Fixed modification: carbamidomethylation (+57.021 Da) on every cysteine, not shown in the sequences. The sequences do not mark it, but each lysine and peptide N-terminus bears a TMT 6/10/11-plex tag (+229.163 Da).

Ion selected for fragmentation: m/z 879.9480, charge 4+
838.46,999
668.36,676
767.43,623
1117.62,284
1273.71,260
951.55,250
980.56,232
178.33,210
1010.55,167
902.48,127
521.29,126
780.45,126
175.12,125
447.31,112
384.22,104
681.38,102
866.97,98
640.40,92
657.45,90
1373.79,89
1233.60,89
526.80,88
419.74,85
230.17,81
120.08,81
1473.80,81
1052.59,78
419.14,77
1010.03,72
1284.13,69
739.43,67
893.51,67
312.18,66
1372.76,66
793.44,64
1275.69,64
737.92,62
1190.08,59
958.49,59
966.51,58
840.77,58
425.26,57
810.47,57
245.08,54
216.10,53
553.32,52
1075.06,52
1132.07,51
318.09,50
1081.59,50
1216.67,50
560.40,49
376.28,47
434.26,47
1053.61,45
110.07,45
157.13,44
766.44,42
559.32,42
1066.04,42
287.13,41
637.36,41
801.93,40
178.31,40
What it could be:
1. GFSFVAITSDDESQAMQTVGVHSIVQQLHR 0.99
Calculated mass: 3515.7670 Da | Error: -1.2 ppm | Intensity explained: 72% | Backbone bonds with an ion: 23 of 29 | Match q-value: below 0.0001 | From protein: Ribosomal protein S6 kinase alpha-3 (RPS6KA3, P51812) | Protein's organism: Homo sapiens | Observed mass: 3515.763 Da | Stretches of unproven order: G1-F2, S9-D10, D11-E12, M16-T18, S23-I24
Assigned peaks: {"y1": 175.12, "y2": 312.18, "y3": 425.26, "y4": 553.32, "y5": 681.38, "y6": 780.45, "y8": 980.56, "y9": 1117.62, "y9^2": 559.32, "y10": 1216.67, "y11": 1273.71, "y11^2": 637.36, "y12": 1372.76, "y15^2": 866.97, "y16^2": 902.48, "y17^2": 966.51, "y18^2": 1010.03, "y20^2": 1132.07, "b2": 434.26, "b3": 521.29, "b4": 668.36, "b5": 767.43, "b6": 838.46, "b7": 951.55, "b8": 1052.59, "y19-17^2": 1066.04, "a5": 739.43, "a6": 810.47, "SQ internal": 216.10, "DE internal": 245.08, "SQA internal": 287.13, "SDD internal": 318.09, "TSDD internal": 419.14, "Imm-H": 110.07, "Imm-F": 120.08, "whole tag": 230.17}

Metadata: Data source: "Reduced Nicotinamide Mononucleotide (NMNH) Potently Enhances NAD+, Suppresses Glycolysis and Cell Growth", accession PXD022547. Organism of origin: Homo sapiens. The sample: material: cultured cells. Digest: trypsin. These are HCD spectra acquired on Orbitrap Fusion Lumos.